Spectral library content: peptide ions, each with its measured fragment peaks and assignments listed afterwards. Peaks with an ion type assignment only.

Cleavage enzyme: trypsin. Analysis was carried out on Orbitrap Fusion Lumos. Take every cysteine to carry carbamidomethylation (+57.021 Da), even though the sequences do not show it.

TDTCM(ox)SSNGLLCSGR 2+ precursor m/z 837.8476
133.04 10 immonium C(cam)
158.09 4 y1-NH3
175.12 8 y1
189.09 7 a2
217.08 26 b2
232.14 14 y2
234.09 4 int TC-CO
244.07 6 int TC-H2O
262.09 17 int TC
300.12 8 b3-H2O
308.07 9 int CM(ox)
318.13 8 b3
319.17 34 y3
359.10 4 int DTC-H2O
377.11 3 int DTC
395.10 3 int CM(ox)S
460.15 7 b4-H2O
462.18 7 y4-NH3
479.20 63 y4
592.29 53 y5
625.20 2 b5
670.28 4 y12-H2O²⁺
679.29 2 y12²⁺
694.22 3 b6-H2O
705.37 11 y6
712.22 2 b6
762.39 43 y7
859.41 6 y8-NH3
876.43 41 y8
946.44 6 y9-NH3
963.46 66 y9
1032.48 26 y10-H2O
1050.50 100 y10
1133.53 51 y11-CH4SO
1179.51 3 y11-H2O
1197.53 22 y11
1357.55 5 y12
1394.60 4 y13-CH4SO
Confidence: 0.99

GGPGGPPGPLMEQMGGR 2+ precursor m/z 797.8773
127.09 4 int GP-CO
155.08 5 int GP
175.12 3 y1
212.10 6 b3
241.13 1 a4
252.13 2 int GPP
269.12 4 b4
289.16 3 y3
298.15 3 a5
308.14 2 b5-H2O
309.15 2 int PGGP
326.15 11 b5
395.20 1 a6
405.19 2 b6-H2O
420.20 3 y4
423.20 6 b6
463.23 2 int PGGPPG
509.74 4 y9²⁺
538.25 1 y10²⁺
548.26 4 y5
559.26 1 b8-H2O
577.27 1 b8
677.30 5 y6
740.86 5 y15²⁺
788.87 1 parent-H2O²⁺
808.34 8 y7
921.43 2 y8
1018.48 17 y9
1075.50 17 y10
1155.54 1 y11-NH3
1172.55 63 y11
1252.57 1 y12-NH3
1269.60 100 y12
1326.63 3 y13
1383.64 6 y14
Confidence: 0.99

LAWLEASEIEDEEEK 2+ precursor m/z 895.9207
129.10 3 y1-H2O
147.11 3 y1
157.13 7 a2
159.09 100 immonium W
185.13 11 b2
215.14 4 int LE-CO
217.08 3 int SE
243.13 10 int LE
245.08 3 int ED
272.18 21 int WL-CO
276.15 6 y2
300.17 11 int WL
314.17 7 int LEA
330.17 2 int SEI
356.11 2 int EDE-H2O
371.21 34 b3
374.12 4 int EDE
387.19 7 y3-H2O
405.20 5 y3
429.21 7 int WLE
487.20 3 int EIED
500.25 6 int AWLE
503.16 4 int EDEE
516.23 9 y4-H2O
534.24 15 y4
649.26 20 y5
760.30 5 y6-H2O
778.31 19 y6
891.39 20 y7
1002.42 3 y8-H2O
1020.44 10 y8
1107.47 30 y9
1178.50 37 y10
1307.55 35 y11
1420.64 17 y12
Confidence: 0.99